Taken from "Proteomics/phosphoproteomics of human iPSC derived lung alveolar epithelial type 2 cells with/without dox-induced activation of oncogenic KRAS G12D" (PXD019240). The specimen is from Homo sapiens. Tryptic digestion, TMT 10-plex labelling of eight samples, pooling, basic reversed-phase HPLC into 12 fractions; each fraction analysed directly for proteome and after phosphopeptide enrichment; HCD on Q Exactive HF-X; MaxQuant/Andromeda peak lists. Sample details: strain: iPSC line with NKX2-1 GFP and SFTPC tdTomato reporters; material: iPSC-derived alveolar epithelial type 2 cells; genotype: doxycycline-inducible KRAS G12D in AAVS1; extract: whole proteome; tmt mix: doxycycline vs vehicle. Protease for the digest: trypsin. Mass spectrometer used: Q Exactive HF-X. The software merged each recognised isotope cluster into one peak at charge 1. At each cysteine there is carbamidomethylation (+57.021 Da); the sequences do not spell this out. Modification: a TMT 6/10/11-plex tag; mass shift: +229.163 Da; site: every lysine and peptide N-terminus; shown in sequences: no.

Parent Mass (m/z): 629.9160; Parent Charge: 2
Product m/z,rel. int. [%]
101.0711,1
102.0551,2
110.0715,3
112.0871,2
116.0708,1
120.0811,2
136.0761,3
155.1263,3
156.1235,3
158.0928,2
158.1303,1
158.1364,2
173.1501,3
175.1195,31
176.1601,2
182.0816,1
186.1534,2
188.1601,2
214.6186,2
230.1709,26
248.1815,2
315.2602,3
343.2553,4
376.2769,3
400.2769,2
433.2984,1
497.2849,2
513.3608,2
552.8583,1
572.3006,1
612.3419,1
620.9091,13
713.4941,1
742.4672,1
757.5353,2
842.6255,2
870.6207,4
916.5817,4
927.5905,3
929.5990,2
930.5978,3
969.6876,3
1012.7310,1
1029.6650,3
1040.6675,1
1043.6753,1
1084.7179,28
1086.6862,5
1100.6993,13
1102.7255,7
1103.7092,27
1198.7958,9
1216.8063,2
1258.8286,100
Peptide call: LGKIVDR - 98%
Modified residues: only the fixed ones
Molecular formula: C51[13C]8H105N13[15N]2O14
Explained intensity: 64%
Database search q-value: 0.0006
Protein: Reticulocalbin-1 (RCN1, Q15293)
Residues: 84-90
Marked peaks:
* 175.12 = y1
* 916.58 = y6
* 343.26 = b1
* 400.28 = b2
* 757.54 = b3
* 870.62 = b4
* 969.69 = b5
* 1084.72 = b6
* 158.09 = y1-NH3
* 315.26 = a1
* 842.63 = a4
* 620.91 = prec-H2O^2+
* 1258.83 = prec
* 112.09 = imm. R-NH3
* 230.17 = cleaved tag